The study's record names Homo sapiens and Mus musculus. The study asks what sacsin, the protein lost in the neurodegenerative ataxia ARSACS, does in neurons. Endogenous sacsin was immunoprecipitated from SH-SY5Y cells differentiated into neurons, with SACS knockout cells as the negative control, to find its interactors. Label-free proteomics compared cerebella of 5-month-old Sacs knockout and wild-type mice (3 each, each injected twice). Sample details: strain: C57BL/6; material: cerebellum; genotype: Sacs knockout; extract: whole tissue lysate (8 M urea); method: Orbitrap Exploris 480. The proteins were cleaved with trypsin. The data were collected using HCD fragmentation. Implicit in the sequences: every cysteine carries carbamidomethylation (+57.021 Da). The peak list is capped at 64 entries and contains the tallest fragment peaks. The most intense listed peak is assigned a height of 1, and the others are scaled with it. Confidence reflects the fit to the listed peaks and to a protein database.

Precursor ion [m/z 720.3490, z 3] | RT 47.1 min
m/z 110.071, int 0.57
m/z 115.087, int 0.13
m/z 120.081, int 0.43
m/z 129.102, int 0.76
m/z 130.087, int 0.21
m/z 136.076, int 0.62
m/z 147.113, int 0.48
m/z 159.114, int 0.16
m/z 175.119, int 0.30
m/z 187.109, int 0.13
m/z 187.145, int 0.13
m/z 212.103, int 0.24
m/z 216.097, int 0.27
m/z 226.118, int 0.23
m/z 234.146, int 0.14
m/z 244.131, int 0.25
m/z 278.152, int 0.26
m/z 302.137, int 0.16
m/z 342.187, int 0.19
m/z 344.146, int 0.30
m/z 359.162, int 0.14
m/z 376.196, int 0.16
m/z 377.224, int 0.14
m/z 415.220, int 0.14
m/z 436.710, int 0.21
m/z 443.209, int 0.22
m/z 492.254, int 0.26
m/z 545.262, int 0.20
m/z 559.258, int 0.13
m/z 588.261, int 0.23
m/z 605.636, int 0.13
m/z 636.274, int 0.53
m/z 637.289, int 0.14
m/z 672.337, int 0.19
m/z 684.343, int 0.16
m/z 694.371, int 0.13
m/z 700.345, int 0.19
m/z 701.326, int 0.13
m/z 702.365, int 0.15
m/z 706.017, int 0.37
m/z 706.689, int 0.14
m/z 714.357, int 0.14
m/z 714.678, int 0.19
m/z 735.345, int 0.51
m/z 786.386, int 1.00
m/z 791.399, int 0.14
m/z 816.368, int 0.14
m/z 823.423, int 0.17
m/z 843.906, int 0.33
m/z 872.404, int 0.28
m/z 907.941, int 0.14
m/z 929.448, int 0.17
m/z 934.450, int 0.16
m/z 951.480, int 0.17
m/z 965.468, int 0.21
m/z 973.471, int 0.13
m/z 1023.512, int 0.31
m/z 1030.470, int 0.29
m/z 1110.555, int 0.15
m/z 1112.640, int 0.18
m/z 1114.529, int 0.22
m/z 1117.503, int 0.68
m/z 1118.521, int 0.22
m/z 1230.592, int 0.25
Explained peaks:
| m/z | ion |
|---|---|
| 175.119 | y(1) +R |
| 376.196 | y(4) +GSG |
| 636.274 | y(6) +ME |
| 735.345 | y(7) +V |
| 872.404 | y(8) +H |
| 436.710 | y(8)++ |
| 973.471 | y(9) +T |
| 1030.470 | y(10) +G |
| 1117.503 | y(11) +S |
| 559.258 | y(11)++ |
| 1230.592 | y(12) +L |
| 672.337 | y(13)++ +L |
| 786.386 | y(15)++ +PM |
| 843.906 | y(16)++ +D |
| 907.941 | y(17)++ +K |
| 605.636 | y(17)+++ |
| 965.468 | y(18)++ +D |
| 588.261 | b(5) |
| 816.368 | b(7) +PM |
| 929.448 | b(8) +L |
| 359.162 | y(4)-NH3 |
| 212.103 | b(2)-H2O |
| 714.678 | precursor-NH3+++ |
| 244.131 | int. DK |
| 342.187 | int. PML |
| 110.071 | Imm-H |
Leading candidate: [+43.0058]-SVDKDPMLLSGTHVMEGSGR
Assignment confidence: 85%
Elemental formula: C88H147N27O32S2
Intensity explained: 47%
Backbone bonds with an ion: 14 of 19
Precursor neutral mass: 2158.025 Da
Order taken from the database: S1-V2, P6-M7, M15-E16, G17-G19